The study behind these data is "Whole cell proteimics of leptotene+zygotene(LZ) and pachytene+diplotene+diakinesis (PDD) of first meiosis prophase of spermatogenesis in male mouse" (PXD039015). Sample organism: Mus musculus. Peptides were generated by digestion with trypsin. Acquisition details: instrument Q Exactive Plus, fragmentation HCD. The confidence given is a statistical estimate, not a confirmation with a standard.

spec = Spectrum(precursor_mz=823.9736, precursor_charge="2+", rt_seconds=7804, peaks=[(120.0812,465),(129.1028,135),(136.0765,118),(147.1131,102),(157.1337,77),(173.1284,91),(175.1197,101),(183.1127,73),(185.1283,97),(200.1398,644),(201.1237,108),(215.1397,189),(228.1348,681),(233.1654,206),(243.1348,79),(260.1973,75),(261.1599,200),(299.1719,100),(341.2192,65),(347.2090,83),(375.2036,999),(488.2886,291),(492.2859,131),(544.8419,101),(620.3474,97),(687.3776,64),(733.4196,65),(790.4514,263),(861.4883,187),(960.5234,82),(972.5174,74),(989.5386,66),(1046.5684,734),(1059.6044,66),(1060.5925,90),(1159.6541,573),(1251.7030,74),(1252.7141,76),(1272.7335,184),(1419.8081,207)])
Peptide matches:
#1 NIFILGQAGLQTMIK | 99%
Modified residues: none
Elemental formula: C75H127N19O20S
Mass error: +6.1 ppm
Backbone bonds with an ion: 11 of 14
Source protein: Synaptonemal complex protein 2 (Sycp2, Q9CUU3)
Residues: 79-93
Protein's organism: Mus musculus
Observed mass: 1645.933 Da
Residues the ladder does not order: N1-I2, G9-L10, T12-M13
Ion assignments: {"y_1": 147.11, "y_2": 260.20, "y_4": 492.29, "y_5": 620.35, "y_7": 790.45, "y_8": 861.49, "y_9": 989.54, "y_10": 1046.57, "y_11": 1159.65, "y_12": 1272.73, "y_13": 1419.81, "b_2": 228.13, "b_3": 375.20, "b_4": 488.29, "y_1-H2O": 129.10, "y_9-NH3": 972.52, "a_2": 200.14, "a_3": 347.21, "internal-IF-CO": 233.17, "internal-IF": 261.16, "internal-LGQ": 299.17, "imm. F": 120.08}